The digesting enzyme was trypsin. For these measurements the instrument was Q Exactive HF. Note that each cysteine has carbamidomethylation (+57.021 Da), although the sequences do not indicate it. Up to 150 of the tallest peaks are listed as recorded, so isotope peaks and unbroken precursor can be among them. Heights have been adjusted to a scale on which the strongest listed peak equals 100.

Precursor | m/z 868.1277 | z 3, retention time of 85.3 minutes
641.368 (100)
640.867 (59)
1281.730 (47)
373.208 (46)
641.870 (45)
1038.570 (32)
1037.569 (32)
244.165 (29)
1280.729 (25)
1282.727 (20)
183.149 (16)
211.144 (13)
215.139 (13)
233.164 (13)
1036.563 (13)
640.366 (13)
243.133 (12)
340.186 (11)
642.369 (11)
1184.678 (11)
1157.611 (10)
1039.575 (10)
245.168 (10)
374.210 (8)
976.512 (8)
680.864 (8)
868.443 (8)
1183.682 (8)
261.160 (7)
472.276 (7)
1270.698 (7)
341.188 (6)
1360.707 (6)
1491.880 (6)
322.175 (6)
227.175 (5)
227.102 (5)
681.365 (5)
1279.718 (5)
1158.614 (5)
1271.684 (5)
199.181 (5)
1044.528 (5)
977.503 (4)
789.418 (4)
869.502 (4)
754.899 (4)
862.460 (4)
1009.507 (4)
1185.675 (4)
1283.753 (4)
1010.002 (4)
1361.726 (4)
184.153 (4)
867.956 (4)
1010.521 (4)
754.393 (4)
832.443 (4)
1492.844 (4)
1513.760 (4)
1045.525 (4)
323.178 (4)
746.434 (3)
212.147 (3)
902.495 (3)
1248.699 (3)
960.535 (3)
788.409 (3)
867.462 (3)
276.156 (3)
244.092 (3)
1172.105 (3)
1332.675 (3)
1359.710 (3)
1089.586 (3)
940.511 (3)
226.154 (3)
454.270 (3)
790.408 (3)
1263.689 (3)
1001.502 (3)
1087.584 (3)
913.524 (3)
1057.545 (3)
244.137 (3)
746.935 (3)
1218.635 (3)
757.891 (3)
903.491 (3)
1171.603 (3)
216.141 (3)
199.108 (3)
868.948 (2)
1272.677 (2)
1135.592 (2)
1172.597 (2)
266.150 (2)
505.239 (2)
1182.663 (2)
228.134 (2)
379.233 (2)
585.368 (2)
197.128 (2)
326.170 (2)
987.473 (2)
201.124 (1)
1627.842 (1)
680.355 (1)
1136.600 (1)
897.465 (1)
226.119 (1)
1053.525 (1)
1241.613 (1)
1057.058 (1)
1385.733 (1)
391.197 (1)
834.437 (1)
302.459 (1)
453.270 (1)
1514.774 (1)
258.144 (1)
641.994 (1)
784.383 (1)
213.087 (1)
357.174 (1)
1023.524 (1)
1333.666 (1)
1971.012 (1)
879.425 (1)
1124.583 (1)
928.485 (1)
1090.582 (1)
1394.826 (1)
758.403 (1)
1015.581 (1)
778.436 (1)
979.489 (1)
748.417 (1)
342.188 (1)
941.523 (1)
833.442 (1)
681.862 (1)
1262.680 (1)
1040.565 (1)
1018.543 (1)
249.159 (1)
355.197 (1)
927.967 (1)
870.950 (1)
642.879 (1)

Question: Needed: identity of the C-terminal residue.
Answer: Lysine [K].

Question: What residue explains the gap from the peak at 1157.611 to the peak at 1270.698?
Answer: The residue matching the gap of 113.087 is leucine or isoleucine (L/I), residue mass 113.084.

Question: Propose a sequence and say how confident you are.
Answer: LFTQWRPDLINELNNYLVPEK
ID confidence: high, 99%

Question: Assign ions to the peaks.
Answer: 233.164 [a_2], 258.144 [y_2-H2O], 261.160 [b_2], 276.156 [y_2], 355.197 [y_3-H2O], 373.208 [y_3], 374.210 [y_3 M+1], 454.270 [y_4-H2O], 472.276 [y_4], 585.368 [y_5], 748.417 [y_6], 832.443 [b_6], 833.442 [b_6 M+1], 862.460 [y_7], 870.950 [b_14++], 927.967 [b_15++], 976.512 [y_8], 1009.507 [b_16++], 1010.002 [b_16++ M+1], 1044.528 [b_8], 1045.525 [b_8 M+1], 1057.058 [y_17++], 1057.545 [b_17-NH3++], 1089.586 [y_9], 1090.582 [y_9 M+1], 1157.611 [b_9], 1158.614 [b_9 M+1], 1171.603 [y_19++], 1172.105 [y_19++ M+1], 1172.597 [y_19++ M+2], 1218.635 [y_10], 1270.698 [b_10], 1332.675 [y_11], 1513.760 [b_12], 1514.774 [b_12 M+1]